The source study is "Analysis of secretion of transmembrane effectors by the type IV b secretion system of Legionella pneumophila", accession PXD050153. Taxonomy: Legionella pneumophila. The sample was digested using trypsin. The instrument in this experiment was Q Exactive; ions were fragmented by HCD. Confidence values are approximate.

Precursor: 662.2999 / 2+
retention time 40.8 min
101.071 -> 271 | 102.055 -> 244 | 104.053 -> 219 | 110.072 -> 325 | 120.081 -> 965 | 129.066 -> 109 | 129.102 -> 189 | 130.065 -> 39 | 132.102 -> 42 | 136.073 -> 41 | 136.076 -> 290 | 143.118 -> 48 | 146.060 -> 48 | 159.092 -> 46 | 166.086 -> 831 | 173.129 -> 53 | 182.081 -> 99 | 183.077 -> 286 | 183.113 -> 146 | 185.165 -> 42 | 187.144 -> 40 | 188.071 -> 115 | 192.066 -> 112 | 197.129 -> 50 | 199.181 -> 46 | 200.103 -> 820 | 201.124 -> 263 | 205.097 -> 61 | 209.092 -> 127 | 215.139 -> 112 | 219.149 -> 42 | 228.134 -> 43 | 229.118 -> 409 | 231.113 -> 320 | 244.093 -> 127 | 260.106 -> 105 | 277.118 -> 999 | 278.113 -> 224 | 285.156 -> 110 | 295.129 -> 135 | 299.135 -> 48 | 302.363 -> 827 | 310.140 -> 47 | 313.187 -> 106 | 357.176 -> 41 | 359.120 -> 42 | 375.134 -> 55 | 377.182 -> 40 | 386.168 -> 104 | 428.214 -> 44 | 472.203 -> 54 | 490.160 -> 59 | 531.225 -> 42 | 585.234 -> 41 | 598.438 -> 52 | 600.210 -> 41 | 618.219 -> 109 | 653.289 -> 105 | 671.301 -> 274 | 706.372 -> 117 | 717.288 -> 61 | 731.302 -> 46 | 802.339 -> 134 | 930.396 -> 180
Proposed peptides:
1. AQIDAGDMQVEF	almost certain
PTMs: none | Elemental formula: C56H86N14O21S | Share of listed intensity explained: 60% | Bond coverage: 8 of 11 | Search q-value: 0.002 | Source protein: Large ribosomal subunit protein uL3 (rplC, Q5ZYP3) | Species: Legionella pneumophila | Neutral mass: 1322.585 Da | Specificity: one end was not made by the enzyme
Peak assignments:
277.118 → y2-H2O
120.081 → imm. F
166.086 → y1
200.103 → b2
229.118 → int ID
183.077 → b2-NH3
671.301 → b7
101.071 → imm. Q
201.124 → int ID-CO
102.055 → imm. E
104.053 → imm. M
930.396 → b9
295.129 → y2
802.339 → b8
244.093 → int DAG
129.066 → int AG
313.187 → b3
260.106 → int MQ
375.134 → int DMQ
428.214 → b4
228.134 → int QV
359.120 → int DAGD
357.176 → int QID